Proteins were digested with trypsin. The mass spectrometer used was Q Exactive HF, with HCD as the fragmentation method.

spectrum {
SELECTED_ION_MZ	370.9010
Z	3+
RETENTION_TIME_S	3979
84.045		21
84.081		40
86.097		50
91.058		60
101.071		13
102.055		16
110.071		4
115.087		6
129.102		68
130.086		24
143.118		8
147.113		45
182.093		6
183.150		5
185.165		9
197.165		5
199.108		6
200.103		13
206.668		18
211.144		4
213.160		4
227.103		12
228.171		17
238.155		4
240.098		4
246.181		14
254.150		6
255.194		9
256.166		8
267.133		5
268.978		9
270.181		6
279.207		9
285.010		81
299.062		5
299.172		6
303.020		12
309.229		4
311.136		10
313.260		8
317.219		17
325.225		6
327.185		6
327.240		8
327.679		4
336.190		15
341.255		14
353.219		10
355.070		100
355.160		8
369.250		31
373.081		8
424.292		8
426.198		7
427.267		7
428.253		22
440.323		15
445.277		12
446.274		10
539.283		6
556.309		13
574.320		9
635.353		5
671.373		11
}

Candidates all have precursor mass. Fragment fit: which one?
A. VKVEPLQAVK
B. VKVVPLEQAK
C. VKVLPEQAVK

C

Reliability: 99%
Peak identities: 84.05 (Imm-E-H2O), 84.08 (Imm-K-NH3), 86.10 (Imm-L/I), 101.07 (Imm-Q), 102.06 (Imm-E), 129.10 (y1-H2O), 130.09 (y1-NH3), 147.11 (y1), 211.14 (b2-NH3), 228.17 (b2), 246.18 (y2), 299.17 (QAV internal), 309.23 (b3-H2O), 317.22 (y3), 327.19 (y6-H2O++), 327.24 (b3), 327.68 (y6-NH3++), 336.19 (y6++), 341.26 (KVL internal), 355.16 (PEQ internal), 426.20 (PEQA internal), 427.27 (y4-H2O), 428.25 (y4-NH3), 440.32 (b4), 445.28 (y4), 556.31 (y5-H2O), 574.32 (y5), 671.37 (y6)